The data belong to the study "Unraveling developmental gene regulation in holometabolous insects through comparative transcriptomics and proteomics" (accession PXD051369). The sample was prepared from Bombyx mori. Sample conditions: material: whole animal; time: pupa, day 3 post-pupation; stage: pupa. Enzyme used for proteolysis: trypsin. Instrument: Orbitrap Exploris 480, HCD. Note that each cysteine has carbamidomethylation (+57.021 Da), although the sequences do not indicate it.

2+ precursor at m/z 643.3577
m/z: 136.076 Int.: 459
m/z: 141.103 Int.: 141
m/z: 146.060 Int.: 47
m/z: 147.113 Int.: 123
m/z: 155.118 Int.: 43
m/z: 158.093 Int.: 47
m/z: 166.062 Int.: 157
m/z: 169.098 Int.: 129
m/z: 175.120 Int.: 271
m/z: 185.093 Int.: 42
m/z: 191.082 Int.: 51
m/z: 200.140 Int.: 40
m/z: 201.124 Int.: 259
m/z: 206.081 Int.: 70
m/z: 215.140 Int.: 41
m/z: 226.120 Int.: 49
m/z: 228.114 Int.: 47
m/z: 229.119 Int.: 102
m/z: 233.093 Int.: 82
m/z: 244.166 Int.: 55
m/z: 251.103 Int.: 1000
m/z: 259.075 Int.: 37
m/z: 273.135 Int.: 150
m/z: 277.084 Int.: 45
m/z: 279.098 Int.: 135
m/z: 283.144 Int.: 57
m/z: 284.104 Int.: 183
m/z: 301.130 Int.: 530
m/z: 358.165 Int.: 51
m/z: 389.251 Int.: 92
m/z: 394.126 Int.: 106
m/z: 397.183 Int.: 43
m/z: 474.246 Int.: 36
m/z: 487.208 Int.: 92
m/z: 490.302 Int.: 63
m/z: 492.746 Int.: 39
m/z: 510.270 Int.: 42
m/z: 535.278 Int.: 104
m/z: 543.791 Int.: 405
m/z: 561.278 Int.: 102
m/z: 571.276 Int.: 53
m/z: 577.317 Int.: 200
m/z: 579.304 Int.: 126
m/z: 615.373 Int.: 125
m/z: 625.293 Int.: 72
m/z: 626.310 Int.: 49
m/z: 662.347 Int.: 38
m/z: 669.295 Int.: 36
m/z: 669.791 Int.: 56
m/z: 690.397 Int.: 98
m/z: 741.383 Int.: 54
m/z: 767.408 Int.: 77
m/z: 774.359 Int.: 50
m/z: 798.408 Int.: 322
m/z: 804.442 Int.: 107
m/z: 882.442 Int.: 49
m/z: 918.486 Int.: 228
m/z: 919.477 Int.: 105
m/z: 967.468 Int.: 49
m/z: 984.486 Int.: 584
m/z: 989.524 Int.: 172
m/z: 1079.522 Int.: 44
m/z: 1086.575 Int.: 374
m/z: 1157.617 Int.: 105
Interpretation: KAPANNITMAVR (0.99)
PTMs: none
Elemental formula: C54H96N18O16S
Calculated monoisotopic mass: 1284.6972 Da
Error: +2.8 ppm
Matched intensity: 26%
Bonds covered: 8 of 11
From protein: Syndecan binding protein (732879, Q1HQB3)
Residues: 170-181
Marked peaks: 543.79 is y10 2+; 1086.58 is y10; 175.12 is y1; 918.49 is y8; 577.32 is y5; 989.52 is y9; 804.44 is y7; 1157.62 is y11; 535.28 is y10-NH3 2+; 690.40 is y6; 158.09 is y1-NH3; 397.18 is internal PANN; 510.27 is internal PANNI; 200.14 is b2
Probably co-isolated: DYDIEM[Oxidation]NM[Oxidation]DNYTNKK/3 at m/z 642.60, with 147.11 is y1; 279.10 is b2; 389.25 is y3; 394.13 is b3; 490.30 is y4; 767.41 is y6